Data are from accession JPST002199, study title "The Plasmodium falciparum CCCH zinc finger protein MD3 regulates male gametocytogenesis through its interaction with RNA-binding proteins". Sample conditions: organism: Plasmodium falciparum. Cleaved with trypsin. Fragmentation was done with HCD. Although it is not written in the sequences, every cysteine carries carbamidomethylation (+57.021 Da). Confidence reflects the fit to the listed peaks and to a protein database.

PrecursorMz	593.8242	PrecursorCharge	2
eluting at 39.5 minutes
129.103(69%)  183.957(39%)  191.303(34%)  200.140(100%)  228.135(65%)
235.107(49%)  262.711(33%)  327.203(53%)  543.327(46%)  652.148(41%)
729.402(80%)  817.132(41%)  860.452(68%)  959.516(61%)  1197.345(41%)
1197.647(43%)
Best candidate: NLVMWPIASR (90%)
Elemental formula: C54H87N15O13S
Monoisotopic mass: 1185.6328 Da
Error: +0.8 ppm
Explained intensity: 55%
Bond coverage: 4 of 9
Assignments:
129.103(69%)[none]  183.957(39%)[none]  191.303(34%)[none]  200.140(100%)[a2]  228.135(65%)[b2]
235.107(49%)[none]  262.711(33%)[none]  327.203(53%)[b3]  543.327(46%)[y5]  652.148(41%)[none]
729.402(80%)[y6]  817.132(41%)[none]  860.452(68%)[y7]  959.516(61%)[y8]  1197.345(41%)[none]
1197.647(43%)[none]